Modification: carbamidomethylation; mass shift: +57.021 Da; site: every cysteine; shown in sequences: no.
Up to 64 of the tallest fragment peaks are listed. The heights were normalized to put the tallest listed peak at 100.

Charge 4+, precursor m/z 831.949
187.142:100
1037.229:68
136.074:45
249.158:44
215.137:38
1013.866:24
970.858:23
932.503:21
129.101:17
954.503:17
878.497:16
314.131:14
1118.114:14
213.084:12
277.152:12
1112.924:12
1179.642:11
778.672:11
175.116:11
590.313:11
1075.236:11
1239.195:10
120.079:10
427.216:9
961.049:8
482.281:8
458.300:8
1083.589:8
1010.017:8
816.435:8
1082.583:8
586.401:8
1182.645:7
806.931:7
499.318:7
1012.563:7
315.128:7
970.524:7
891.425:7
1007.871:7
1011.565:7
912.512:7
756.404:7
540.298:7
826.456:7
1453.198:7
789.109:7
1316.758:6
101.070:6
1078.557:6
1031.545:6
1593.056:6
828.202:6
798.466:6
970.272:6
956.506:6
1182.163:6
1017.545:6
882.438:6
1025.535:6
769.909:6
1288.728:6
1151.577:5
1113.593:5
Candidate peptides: {"TIAQDYGVLKADEGISFRGLFIIDDKGILR as its M+1 isotope": 0.80, "TIAQ[+0.9840]DYGVLKADEGISFRGLFIIDDKGILR": 0.10}
Either deamidation, or the instrument picked a heavier isotope.
Protein match: Peroxiredoxin-1 (PRDX1, Q06830)
Position in protein: 111-140
Interpreted peaks under the best match:
101.070 → Q immonium
120.079 → F immonium
136.074 → Y immonium
175.116 → y1
187.142 → a2
215.137 → b2
315.128 → int. AQD
458.300 → y4
586.401 → y5
912.512 → y8-NH3
932.503 → y25(3+)
970.858 → y26(3+)
1037.229 → y28(3+)
1082.583 → y19(2+)
1118.114 → y20(2+)
1182.163 → y21(2+)
1316.758 → y24(2+)

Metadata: Taxon: Homo sapiens. Enzyme used for proteolysis: trypsin. Fragmentation was carried out by HCD.